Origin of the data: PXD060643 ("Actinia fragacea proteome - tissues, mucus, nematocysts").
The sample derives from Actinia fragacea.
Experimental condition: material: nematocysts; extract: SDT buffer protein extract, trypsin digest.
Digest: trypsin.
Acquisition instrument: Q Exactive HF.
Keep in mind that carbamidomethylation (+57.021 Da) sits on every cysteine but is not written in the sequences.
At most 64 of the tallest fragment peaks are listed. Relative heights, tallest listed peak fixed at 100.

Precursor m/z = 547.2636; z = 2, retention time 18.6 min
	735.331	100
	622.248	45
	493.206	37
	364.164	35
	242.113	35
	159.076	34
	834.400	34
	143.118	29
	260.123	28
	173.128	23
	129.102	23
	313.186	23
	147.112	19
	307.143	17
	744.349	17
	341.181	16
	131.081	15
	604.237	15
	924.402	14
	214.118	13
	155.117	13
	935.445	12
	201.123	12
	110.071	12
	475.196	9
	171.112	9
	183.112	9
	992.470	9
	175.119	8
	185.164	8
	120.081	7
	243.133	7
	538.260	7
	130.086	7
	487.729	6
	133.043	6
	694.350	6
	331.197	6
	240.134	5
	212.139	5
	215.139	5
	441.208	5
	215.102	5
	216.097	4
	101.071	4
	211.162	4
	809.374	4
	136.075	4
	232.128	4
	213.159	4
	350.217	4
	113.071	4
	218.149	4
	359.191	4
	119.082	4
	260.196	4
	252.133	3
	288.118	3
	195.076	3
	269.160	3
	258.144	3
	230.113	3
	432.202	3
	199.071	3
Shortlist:
  TGTVLEEGCK, very strong
Molecular formula: C44H76N12O18S | Calculated monoisotopic mass: 1092.5121 Da | Mass error: +0.5 ppm | Matched intensity: 73% | Source protein: Succinate dehydrogenase [ubiquinone] flavoprotein subunit, mitochondrial (LOC116293155, A0A6P8HUS3) | Position in protein: 528-537 | Observed mass: 1092.513 Da | Order not fixed by the main ion series: none
Fragment assignments:
147.11 y1
307.14 y2
364.16 y3
493.21 y4
622.25 y5
735.33 y6
834.40 y7
935.45 y8
992.47 y9
159.08 b2
260.12 b3
359.19 b4
129.10 y1-H2O
130.09 y1-NH3
475.20 y4-H2O
604.24 y5-H2O
487.73 y9-H2O 2+
242.11 b3-H2O
341.18 b4-H2O
131.08 a2
232.13 a3
331.20 a4
538.26 parent-H2O 2+
173.13 int TV-CO
183.11 int TV-H2O
185.16 int VL-CO
201.12 int TV
213.16 int VL
215.14 int LE-CO
240.13 int GTV-H2O
243.13 int LE
258.14 int GTV
133.04 imm. C(cam)